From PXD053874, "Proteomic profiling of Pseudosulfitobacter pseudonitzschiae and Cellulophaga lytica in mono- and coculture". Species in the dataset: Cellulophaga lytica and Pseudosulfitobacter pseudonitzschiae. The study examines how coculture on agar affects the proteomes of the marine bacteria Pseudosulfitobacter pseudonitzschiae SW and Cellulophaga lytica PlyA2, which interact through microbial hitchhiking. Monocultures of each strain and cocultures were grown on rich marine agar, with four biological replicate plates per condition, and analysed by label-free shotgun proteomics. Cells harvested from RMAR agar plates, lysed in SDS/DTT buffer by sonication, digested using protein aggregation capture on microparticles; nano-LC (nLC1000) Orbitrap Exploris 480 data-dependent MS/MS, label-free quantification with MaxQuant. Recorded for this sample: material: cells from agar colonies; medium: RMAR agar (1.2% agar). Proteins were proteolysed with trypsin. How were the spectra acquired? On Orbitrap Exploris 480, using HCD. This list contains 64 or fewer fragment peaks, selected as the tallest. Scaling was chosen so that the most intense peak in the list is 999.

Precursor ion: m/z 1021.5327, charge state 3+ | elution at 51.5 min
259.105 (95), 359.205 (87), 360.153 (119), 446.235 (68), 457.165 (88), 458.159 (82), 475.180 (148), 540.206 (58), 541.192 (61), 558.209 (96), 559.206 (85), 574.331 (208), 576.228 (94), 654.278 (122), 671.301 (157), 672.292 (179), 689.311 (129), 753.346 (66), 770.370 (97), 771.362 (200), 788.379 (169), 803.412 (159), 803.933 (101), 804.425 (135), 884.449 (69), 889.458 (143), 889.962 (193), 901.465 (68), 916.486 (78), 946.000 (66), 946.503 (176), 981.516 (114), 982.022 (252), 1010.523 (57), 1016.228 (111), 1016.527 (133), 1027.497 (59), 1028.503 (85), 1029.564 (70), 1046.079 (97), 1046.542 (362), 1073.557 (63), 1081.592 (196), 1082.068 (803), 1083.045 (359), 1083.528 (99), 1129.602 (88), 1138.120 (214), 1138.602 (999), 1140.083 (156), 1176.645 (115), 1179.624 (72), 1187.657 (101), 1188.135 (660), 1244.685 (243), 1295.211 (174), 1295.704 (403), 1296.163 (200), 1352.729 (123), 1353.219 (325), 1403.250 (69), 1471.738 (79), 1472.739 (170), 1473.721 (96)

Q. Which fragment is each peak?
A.
| m/z | ion |
|---|---|
| 259.105 | b3 |
| 359.205 | y3 |
| 360.153 | b4 |
| 446.235 | y4 |
| 457.165 | b5-H2O |
| 458.159 | b5-NH3 |
| 475.180 | b5 |
| 558.209 | b6-H2O |
| 559.206 | b6-NH3 |
| 574.331 | y5 |
| 576.228 | b6 |
| 671.301 | b7-H2O |
| 672.292 | b7-NH3 |
| 689.311 | b7 |
| 770.370 | b8-H2O |
| 771.362 | b8-NH3 |
| 788.379 | b8 |
| 803.412 | y7 |
| 884.449 | b9-NH3 |
| 889.458 | y16(2+) |
| 889.962 | y16(2+) M+1 |
| 901.465 | b9 |
| 916.486 | y8 |
| 946.000 | y17(2+) |
| 981.516 | y18(2+) |
| 982.022 | y18(2+) M+1 |
| 1029.564 | y9 |
| 1083.528 | b11-H2O |
| 1129.602 | y21-NH3(2+) |
| 1176.645 | y10 |

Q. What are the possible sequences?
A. SGNTDTLVLAEALGDATEKFLLNDKSPSR (confidence 99%)